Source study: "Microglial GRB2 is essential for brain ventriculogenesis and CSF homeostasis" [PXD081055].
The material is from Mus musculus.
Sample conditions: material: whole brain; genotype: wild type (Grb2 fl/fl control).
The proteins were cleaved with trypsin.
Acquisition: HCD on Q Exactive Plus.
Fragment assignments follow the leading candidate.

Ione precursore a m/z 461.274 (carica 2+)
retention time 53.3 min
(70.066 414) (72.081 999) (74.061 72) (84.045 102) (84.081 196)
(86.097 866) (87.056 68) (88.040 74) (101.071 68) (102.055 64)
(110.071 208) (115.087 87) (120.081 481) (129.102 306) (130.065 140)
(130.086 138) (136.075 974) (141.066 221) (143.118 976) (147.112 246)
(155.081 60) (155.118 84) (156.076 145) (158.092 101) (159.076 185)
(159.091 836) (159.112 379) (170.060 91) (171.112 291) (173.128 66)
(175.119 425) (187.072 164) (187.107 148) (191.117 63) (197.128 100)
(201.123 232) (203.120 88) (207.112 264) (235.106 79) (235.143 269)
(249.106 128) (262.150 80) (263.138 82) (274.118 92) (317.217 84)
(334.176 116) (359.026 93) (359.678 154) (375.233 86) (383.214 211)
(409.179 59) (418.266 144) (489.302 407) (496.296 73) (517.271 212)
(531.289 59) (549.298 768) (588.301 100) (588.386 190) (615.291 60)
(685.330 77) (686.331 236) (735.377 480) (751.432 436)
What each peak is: 72.081 imm V | 74.061 imm T | 84.081 imm K-NH3 | 86.097 imm L/I | 129.102 y1-H2O | 130.086 y1-NH3 | 136.075 imm Y | 143.118 a2 | 147.112 y1 | 171.112 b2 | 201.123 y4-NH3 2+ | 317.217 y3 | 334.176 b3 | 418.266 y4 | 489.302 y5 | 751.432 y7
Likeliest peptide: AVYVATGLK (0.99)
Elemental formula: C43H72N10O12
Theoretical neutral mass: 920.5331 Da
Bonds covered: 6 of 8
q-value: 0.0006
Observed mass: 920.533 Da
Order not fixed by the main ion series: A1-V2, G7-L8